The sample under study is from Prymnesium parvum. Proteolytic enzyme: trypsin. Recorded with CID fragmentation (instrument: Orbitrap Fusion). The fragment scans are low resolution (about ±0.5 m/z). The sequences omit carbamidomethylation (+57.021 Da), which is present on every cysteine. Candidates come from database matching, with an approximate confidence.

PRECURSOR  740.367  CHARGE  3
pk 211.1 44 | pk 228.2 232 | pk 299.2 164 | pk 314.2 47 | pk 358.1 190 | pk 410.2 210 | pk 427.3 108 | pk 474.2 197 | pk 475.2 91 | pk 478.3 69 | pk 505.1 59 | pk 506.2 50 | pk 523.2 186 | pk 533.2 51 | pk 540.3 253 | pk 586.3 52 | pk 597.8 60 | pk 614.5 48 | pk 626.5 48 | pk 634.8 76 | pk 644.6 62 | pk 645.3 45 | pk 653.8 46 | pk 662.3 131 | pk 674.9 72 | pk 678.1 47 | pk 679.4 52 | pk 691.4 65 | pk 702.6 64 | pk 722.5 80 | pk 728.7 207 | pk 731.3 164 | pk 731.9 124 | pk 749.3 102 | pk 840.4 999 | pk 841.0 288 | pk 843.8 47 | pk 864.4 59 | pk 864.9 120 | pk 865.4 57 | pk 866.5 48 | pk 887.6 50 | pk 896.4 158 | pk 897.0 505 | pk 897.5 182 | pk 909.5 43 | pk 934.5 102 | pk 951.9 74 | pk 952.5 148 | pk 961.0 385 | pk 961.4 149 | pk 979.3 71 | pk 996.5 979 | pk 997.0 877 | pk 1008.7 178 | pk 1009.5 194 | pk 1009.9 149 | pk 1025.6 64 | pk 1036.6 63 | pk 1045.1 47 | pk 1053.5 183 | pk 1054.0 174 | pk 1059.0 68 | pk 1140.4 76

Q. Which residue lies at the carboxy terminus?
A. Lysine, written K.

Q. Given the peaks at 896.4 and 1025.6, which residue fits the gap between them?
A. The two peaks differ by 129.2; this matches glutamate (E), residue mass 129.0.

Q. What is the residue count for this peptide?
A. 19 amino acid residues.

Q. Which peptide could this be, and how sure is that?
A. INAQLPNSLKDEFSEWAEK
ID confidence: 99%
Alternative assignments: none found

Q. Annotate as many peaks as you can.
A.
m/z 533.2: y4
m/z 662.3: y5
m/z 749.3: y6
m/z 896.4: y7
m/z 1025.6: y8
m/z 1140.4: y9
m/z 634.8: y10²⁺
m/z 691.4: y11²⁺
m/z 840.4: y14²⁺
m/z 897.0: y15²⁺
m/z 961.0: y16²⁺
m/z 996.5: y17²⁺
m/z 1053.5: y18²⁺
m/z 228.2: b2
m/z 299.2: b3
m/z 427.3: b4
m/z 597.8: b11²⁺
m/z 645.3: y5-NH3
m/z 731.3: y6-H2O
m/z 211.1: b2-NH3
m/z 410.2: b4-NH3
m/z 540.3: b5 or b10²⁺

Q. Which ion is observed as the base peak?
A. Peak m/z 840.4 -> y14²⁺: the last 14 residues (PNSLKDEFSEWAEK), charge 2+.

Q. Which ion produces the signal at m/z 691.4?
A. m/z 691.4 = y11²⁺; the last 11 residues (LKDEFSEWAEK), charge 2+.

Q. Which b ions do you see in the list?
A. b2, b3, b4 and b11.

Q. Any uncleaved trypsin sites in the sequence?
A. Number missed: 1, directly after K10.